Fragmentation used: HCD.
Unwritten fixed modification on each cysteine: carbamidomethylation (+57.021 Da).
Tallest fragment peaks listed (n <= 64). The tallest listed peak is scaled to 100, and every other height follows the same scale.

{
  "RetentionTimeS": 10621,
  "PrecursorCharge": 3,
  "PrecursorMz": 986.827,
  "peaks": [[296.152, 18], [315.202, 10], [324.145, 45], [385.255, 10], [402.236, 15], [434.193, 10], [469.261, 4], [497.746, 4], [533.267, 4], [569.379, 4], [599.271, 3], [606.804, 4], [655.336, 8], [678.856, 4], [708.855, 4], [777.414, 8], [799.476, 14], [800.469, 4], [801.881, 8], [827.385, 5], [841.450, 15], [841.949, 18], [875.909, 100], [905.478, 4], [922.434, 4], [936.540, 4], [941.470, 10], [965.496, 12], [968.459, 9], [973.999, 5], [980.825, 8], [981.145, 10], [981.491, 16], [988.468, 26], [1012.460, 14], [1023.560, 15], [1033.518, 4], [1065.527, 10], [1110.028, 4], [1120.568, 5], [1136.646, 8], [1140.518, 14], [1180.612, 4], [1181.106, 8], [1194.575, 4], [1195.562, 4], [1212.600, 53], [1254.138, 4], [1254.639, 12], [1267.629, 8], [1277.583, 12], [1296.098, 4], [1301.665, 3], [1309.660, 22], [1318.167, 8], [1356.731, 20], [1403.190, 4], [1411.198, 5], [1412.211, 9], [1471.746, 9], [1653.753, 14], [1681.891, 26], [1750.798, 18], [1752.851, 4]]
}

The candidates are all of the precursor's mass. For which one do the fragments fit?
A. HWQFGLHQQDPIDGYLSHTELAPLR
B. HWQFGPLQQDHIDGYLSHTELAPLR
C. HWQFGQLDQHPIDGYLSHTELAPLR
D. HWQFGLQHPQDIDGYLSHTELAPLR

C, that is, HWQFGQLDQHPIDGYLSHTELAPLR.

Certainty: 0.99
Identified fragments: b2+ at 324.145, y15+ at 1681.891, y23-NH3++ at 1309.660, y12+ at 1356.731, y15++ 13C at 841.949, a2+ at 296.152, y9+ at 1023.560, y15++ at 841.450, y7+ at 799.476, b8+ at 1012.460, b9+ at 1140.518, b10+ at 1277.583, y17-NH3++ at 965.496, b3-H2O+ at 434.193, p-NH3+++ at 981.145, y3+ at 385.255, y13+ at 1471.746, b16++ at 968.459, y21++ 13C at 1181.106, p-H2O+++ at 980.825, b13++ at 801.881, y10+ at 1136.646, y23++ at 1318.167, y24++ at 1411.198, y17++ at 973.999, y5+ at 569.379, y12++ at 678.856, y22++ at 1254.138, y8+ at 936.540, b20++ at 1195.562, y21++ at 1180.612, b4+ at 599.271